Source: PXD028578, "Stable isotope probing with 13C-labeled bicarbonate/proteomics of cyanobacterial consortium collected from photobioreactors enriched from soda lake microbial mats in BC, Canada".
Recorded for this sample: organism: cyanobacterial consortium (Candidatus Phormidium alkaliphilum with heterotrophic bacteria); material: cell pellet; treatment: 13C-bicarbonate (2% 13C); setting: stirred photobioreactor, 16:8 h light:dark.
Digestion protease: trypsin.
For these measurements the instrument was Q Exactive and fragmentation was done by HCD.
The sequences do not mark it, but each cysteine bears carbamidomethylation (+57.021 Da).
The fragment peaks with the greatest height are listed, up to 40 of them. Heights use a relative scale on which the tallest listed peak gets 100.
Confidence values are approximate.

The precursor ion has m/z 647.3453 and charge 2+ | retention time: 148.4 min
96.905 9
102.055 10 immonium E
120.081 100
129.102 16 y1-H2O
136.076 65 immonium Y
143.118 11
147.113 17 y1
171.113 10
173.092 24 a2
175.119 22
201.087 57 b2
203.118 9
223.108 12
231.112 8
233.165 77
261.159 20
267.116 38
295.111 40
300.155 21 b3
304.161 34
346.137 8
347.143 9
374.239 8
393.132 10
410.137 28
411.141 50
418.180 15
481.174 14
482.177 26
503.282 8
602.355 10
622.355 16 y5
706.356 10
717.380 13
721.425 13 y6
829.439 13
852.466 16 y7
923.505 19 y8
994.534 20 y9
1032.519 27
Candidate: AEVAAMVYQALK (0.99)
Calculated mass: 1292.6799 Da; Bond coverage: 7 of 11; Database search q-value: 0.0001; Precursor neutral mass: 1292.676 Da; Order not shown by the fragments: A1-E2, Y8-L11